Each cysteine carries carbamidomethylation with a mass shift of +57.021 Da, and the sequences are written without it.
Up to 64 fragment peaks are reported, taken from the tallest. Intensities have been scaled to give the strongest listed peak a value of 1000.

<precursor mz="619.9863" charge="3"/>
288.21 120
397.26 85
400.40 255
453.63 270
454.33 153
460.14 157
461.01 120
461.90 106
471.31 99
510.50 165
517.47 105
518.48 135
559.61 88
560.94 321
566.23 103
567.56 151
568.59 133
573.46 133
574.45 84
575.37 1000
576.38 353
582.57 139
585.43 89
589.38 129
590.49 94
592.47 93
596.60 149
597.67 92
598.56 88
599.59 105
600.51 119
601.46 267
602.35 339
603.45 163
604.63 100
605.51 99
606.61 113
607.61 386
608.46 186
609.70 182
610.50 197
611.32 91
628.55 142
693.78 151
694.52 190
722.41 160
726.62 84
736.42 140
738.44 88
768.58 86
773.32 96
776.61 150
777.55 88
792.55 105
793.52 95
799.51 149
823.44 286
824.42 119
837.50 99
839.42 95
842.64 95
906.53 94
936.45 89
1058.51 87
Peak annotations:
* 288.21 = y2+
* 575.37 = y5+
* 722.41 = y6+
* 823.44 = y7+
* 936.45 = y8+
* 582.57 = y10++
* 518.48 = b9++
* 842.64 = b15++
* 576.38 = y5+ 13C
* 824.42 = y7+ 13C
Peptide: HALPM(+31.99)INILTFDGDIR (0.85)
Modified residues: dioxidation on M5
Formula: C82H132N22O25S
Theoretical neutral mass: 1856.9455 Da
Mass error: -4.5 ppm
Intensity explained: 25%
Precursor neutral mass: 1856.937 Da

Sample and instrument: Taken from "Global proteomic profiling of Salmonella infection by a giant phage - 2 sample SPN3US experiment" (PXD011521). Enzymatic digestion was performed using trypsin. The experiment used LTQ Orbitrap Velos as its mass spectrometer. MS2 resolution: low (0.5 m/z tolerance).